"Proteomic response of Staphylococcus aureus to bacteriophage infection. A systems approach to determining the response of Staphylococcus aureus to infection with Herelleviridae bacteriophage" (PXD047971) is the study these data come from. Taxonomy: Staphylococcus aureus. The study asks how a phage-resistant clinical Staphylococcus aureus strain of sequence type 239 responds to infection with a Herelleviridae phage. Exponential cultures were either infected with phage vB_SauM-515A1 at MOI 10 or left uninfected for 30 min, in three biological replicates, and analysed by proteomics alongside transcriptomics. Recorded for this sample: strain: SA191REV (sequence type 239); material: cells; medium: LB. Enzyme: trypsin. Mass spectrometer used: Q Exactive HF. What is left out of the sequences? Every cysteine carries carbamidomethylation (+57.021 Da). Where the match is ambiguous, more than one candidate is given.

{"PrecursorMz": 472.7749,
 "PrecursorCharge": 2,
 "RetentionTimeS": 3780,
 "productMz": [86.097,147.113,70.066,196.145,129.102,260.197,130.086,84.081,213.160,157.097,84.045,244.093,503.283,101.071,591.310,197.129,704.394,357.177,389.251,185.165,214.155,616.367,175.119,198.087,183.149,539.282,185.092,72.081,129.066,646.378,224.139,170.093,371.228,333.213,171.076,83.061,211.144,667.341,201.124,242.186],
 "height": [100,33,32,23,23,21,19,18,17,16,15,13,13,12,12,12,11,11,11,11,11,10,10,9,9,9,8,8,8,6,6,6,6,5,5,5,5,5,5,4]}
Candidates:
#1 QSIIDQIK: 0.99
Share of listed intensity explained: 58%; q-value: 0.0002; Protein match: Alkyl hydroperoxide reductase subunit F (ahpF, P66012); Position in protein: 104-111; Organism: Staphylococcus aureus; Order not shown by the fragments: Q1-I3, D5-Q6
Annotated peaks: 84.045 -> Q-NH3 immonium; 84.081 -> K-NH3 immonium; 86.097 -> L/I immonium; 101.071 -> a1; 129.102 -> y1-H2O; 130.086 -> y1-NH3; 147.113 -> y1; 198.087 -> b2-H2O; 201.124 -> internal-SI; 242.186 -> y2-H2O; 244.093 -> internal-DQ; 260.197 -> y2; 357.177 -> internal-IDQ; 371.228 -> y3-NH3; 503.283 -> y4; 539.282 -> b5-H2O; 616.367 -> y5; 667.341 -> b6-H2O